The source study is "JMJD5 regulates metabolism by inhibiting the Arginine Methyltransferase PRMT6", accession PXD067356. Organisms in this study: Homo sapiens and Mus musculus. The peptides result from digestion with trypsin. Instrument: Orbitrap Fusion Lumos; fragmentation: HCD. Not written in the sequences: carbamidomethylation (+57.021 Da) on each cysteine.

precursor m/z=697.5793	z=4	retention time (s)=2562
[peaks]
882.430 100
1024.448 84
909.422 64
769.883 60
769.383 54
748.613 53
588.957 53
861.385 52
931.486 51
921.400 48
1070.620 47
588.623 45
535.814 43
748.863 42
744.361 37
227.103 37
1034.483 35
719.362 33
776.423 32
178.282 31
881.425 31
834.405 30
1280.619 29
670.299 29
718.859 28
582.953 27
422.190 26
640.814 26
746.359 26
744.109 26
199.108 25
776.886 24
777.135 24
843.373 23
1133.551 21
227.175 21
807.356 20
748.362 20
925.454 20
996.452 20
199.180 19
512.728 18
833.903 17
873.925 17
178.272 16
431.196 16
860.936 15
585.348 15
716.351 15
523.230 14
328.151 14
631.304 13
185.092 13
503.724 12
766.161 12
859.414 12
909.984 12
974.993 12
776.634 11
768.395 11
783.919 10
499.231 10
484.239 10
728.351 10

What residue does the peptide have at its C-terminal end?
Residue: serine (S).

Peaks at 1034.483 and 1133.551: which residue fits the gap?
Peak-to-peak difference 99.068; matches valine (V), residue mass 99.068.

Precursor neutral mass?
The calculation (m/z − 1.00728) × 4 returns 2786.288 Da.

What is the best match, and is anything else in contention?
  DPGFRNSSYPETGVFVINHFTCRS, 99%

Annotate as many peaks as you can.
y15(2+) 882.430
b9 1024.448
y13(2+)+i 769.883
y13(2+) 769.383
y15(3+)+i 588.957
b8 861.385
y7 921.400
y15(3+) 588.623
internal PE 227.103
y8 1034.483
y12(2+)+i 719.362
y14(2+)+i 834.405
y10 1280.619
y5 670.299
y12(2+) 718.859
b8-H2O(2+) 422.190
y10(2+) 640.814
internal PE-CO 199.108
b8-H2O 843.373
y9 1133.551
y6 807.356
a9 996.452
b9(2+) 512.728
y14(2+) 833.903
y15-NH3(2+) 873.925
b8(2+) 431.196
y4 523.230
internal PET 328.151
a2 185.092
b9-H2O(2+) 503.724
internal PETGV 484.239

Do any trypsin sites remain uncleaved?
2 left uncut: after R5 and R23.

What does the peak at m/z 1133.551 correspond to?
m/z 1133.551 = y9; the last 9 residues (VINHFTCRS), charge 1+.

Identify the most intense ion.
The peak at m/z 882.430 comes from y15(2+), that is, the last 15 residues (PETGVFVINHFTCRS), charge 2+.